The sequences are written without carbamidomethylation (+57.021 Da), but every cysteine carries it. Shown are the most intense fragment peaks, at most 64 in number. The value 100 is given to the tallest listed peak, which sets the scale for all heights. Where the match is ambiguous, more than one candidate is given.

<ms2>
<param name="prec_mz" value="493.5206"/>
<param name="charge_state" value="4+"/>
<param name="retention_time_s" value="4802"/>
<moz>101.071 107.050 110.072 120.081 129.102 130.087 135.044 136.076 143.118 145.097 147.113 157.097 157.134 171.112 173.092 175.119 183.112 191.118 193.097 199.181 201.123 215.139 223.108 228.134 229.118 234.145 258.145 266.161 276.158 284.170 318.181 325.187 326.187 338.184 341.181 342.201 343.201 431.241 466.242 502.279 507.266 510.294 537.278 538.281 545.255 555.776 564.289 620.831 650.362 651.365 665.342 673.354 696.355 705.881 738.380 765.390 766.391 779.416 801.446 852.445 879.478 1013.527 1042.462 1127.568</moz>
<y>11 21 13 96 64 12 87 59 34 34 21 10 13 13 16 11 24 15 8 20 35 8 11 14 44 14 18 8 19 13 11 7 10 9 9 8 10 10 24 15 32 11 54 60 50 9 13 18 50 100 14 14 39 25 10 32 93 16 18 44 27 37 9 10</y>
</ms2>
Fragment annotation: 101.07 (a2), 120.08 (Imm-F), 129.10 (y1-H2O), 130.09 (y1-NH3), 147.11 (y1), 258.15 (y2-H2O), 276.16 (y2), 318.18 (internal-FGI), 325.19 (b4-H2O), 341.18 (internal-PDK), 343.20 (b4), 507.27 (y9++), 545.26 (y5), 555.78 (y10-NH3++), 564.29 (y10++), 620.83 (y11++), 673.35 (y6), 705.88 (y13++), 779.42 (y14++), 801.45 (y7), 1013.53 (y9), 1127.57 (y10)
Call: AGITAFGILNPDKKPGDEK, 99%
Formula: C88H143N23O28
Mass error: +3.0 ppm
Intensity explained: 31%
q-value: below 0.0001
Source protein: Cytochrome bd quinol oxidase subunit I (cydA, A0AAI8QF76)
Protein positions: 271-289
Order taken from the database: A1-T4, G7-I8, P11-D12, P15-D17

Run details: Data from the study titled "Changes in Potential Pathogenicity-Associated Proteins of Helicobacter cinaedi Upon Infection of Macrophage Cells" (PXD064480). The sample analysed here came from Helicobacter cinaedi CCUG 18818 = ATCC BAA-847. Proteome of Helicobacter cinaedi strain BAA-847 was profiled under standard culture conditions and after 24 h infection of M1-type macrophages derived from donor blood, to find proteins linked to pathogenicity and foam cell formation. The sample: strain: ATCC BAA-847. The digestion used trypsin. Instrument = Q Exactive HF.